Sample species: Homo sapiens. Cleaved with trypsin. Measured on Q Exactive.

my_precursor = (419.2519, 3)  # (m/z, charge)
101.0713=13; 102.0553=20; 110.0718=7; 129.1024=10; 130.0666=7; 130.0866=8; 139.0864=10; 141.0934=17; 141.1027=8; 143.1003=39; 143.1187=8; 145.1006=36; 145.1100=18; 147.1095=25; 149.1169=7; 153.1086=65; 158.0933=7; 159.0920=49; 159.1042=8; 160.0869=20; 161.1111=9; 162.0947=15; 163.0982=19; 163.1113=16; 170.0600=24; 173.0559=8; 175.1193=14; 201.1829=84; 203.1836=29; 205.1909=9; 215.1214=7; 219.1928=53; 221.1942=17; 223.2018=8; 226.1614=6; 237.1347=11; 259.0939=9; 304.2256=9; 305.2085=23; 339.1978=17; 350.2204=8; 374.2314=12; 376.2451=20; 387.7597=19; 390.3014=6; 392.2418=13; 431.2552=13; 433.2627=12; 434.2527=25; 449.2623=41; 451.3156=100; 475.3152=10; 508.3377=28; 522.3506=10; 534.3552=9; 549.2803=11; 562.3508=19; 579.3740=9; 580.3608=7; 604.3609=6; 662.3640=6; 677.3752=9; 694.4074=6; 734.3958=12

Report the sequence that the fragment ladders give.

The precursor has m/z 419.2519 and charge 3+, which gives a neutral mass of 1254.734 Da.

y series | from C-terminus | start H2O + H+ (19.018):
y1 451.3156: +432.2978 = K(+304.21)
y2 522.3506: +71.0350 = A
y3 579.3740: +57.0234 = G
y4 694.4074: +115.0334 = D
End of the y ladder to MH+: 561.33 = a gap consistent with A + W, after taking off the terminal +304.21

b fragments, read from the N-terminus, starting with one proton (1.007):
b1 392.2418: +391.2345 = S with the terminal +304.21
b2 449.2623: +57.0205 = G
b3 562.3508: +113.0885 = L/I
b4 677.3752: +115.0244 = D
b5 734.3958: +57.0206 = G
The last b ion falls 503.33 short of MH+ minus water, which corresponds to a gap consistent with A + K(+304.21)

The assignment is [iTRAQ8plex]-SGLDGAK[iTRAQ8plex], and calculation gives its mass as 1254.739 Da. Caveat: nothing in these steps tells L from I.

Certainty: 99%
Fragment assignments: 226.16 y1^2+, 305.21 intact tag, 392.24 b1, 431.26 b2-H2O, 449.26 b2, 451.32 y1, 522.35 y2, 534.36 a3, 562.35 b3, 579.37 y3, 677.38 b4, 694.41 y4, 734.40 b5